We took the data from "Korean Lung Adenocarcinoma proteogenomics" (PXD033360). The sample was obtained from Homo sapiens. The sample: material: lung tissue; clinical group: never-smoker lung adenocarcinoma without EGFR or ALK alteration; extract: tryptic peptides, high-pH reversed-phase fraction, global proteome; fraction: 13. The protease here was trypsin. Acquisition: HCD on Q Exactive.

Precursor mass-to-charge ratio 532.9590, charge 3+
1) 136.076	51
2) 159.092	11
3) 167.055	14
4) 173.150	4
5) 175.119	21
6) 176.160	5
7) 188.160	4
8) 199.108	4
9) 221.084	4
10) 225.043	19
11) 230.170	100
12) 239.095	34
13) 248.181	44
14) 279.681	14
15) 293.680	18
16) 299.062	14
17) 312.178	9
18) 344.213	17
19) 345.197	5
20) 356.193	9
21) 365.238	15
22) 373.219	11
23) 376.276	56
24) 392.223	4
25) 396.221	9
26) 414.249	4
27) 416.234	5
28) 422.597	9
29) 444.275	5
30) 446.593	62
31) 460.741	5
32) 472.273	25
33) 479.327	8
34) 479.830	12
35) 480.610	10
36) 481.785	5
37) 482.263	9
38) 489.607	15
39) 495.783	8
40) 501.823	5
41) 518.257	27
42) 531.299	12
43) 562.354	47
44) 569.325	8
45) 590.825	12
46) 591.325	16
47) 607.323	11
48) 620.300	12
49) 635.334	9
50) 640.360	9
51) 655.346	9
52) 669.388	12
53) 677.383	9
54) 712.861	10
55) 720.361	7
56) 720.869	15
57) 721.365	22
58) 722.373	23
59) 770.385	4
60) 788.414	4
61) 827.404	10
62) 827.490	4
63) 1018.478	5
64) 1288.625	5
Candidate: (tmt)-NQYREDWK(tmt)
Match confidence: 90%
Chemical formula: C66[13C]8H111N17[15N]2O20; Calculated mass: 1595.8462 Da; Error: +5.6 ppm; Bonds covered: 7 of 7
Peak labels:
230.170 tag ion
376.276 y1
136.076 Imm-Y
562.354 y2
518.257 b6^2
472.273 b2
344.213 b1
159.092 Imm-W
635.334 b3
677.383 y3
396.221 b4^2
444.275 a2
460.741 b5^2
1018.478 b6-NH3
788.414 y4-H2O
Probable second peptide in the scan: (tmt)-RAEAIGYAYPTR/3 at m/z 532.96, with y1 175.119, y3 373.219, y5 607.323, y6 770.385, y7 827.404, b6 827.490